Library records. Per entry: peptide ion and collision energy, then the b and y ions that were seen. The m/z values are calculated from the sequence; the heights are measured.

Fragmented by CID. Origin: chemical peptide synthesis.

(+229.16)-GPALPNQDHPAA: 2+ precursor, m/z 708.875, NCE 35
258.145	130	y3
287.192	30	b1
395.204	40	y4
455.282	170	b3
510.231	10	y5
565.783	30	y11++
568.366	569	b4
580.307	999	b9++
628.833	170	b10++
638.289	30	y6
664.351	370	b11++
665.418	220	b5
752.332	10	y7
779.461	60	b6
849.385	190	y8
907.520	150	b7
962.469	20	y9
1022.547	609	b8
1130.559	40	y11
1159.606	380	b9

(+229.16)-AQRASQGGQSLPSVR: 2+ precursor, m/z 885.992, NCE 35
274.187	34	y2
301.207	172	b1
361.219	69	y3
422.238	69	y8++
429.266	69	b2
458.272	482	y4
464.762	241	b7++
493.272	69	b8++
557.302	207	b9++
571.356	138	y5
585.367	344	b3
593.812	69	y12++
600.818	551	b10++
656.404	241	b4
657.360	689	b11++
658.388	172	y6
671.863	138	y13++
705.886	310	b12++
735.892	207	y14++
743.436	103	b5
749.402	344	b13++
786.447	310	y7
798.936	655	b14++
843.468	723	y8
871.495	482	b6
900.490	276	y9
928.516	241	b7
985.538	138	b8
1028.548	138	y10
1113.596	207	b9
1115.580	379	y11
1186.617	551	y12
1200.628	172	b10
1313.712	792	b11
1342.719	34	y13
1497.797	103	b13
1596.865	999	b14

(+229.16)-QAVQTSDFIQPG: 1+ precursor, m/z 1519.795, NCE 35
528.334	40	b3
656.393	70	b4
757.441	60	b5
844.473	40	b6
959.500	350	b7
1106.568	310	b8
1219.652	559	b9
1347.711	999	b10
1444.763	20	b11

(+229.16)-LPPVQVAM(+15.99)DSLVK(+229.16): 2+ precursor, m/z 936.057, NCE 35
343.254	150	b1
376.276	60	y1
475.344	30	y2
636.428	30	b4
675.460	190	y4
764.487	40	b5
764.934	999	y12++
790.487	30	y5
863.555	30	b6
1008.560	40	y7
1107.628	20	y8
1196.655	100	b9
1235.687	30	y9
1396.771	10	b11
1431.808	30	y11
1495.839	40	b12
1528.861	280	y12

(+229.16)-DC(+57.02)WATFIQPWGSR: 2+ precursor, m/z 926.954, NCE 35
319.172	27	y3
345.197	378	b1
505.228	459	b2
546.285	27	y9++
602.305	891	y5
674.844	108	y11++
691.307	432	b3
730.363	459	y6
754.859	27	y12++
762.344	432	b4
843.447	351	y7
863.392	513	b5
990.516	378	y8
1010.460	675	b6
1091.563	594	y9
1123.544	756	b7
1162.600	540	y10
1251.603	999	b8
1348.680	324	y11
1508.710	405	y12
1534.735	27	b10
1678.789	108	b12

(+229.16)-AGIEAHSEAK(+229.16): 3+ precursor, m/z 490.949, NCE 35
301.207	20	b1
358.229	30	b2
376.276	220	y1
400.727	220	y5++
404.729	659	b6++
436.245	619	y6++
447.313	539	y2
448.245	639	b7++
471.313	170	b3
500.767	10	y7++
512.767	170	b8++
548.285	180	b9++
557.309	30	y8++
576.355	460	y3
585.819	10	y9++
600.355	829	b4
663.387	999	y4
671.393	699	b5
800.446	20	y5
808.451	30	b6

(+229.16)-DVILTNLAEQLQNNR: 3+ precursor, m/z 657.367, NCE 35
289.162	203	y2
322.677	14	y5++
403.205	738	y3
444.266	87	b2
451.228	72	y7++
486.746	130	y8++
531.263	999	y4
543.289	159	y9++
557.350	391	b3
600.310	420	y10++
644.347	449	y5
650.834	58	y11++
670.434	333	b4
707.376	58	y12++
763.918	14	y13++
771.481	188	b5
772.406	348	y6
813.452	29	y14++
885.524	478	b6
901.449	362	y7
972.486	275	y8
998.608	290	b7
1069.646	203	b8
1085.570	29	y9
1198.688	116	b9
1199.613	87	y10
1326.747	43	b10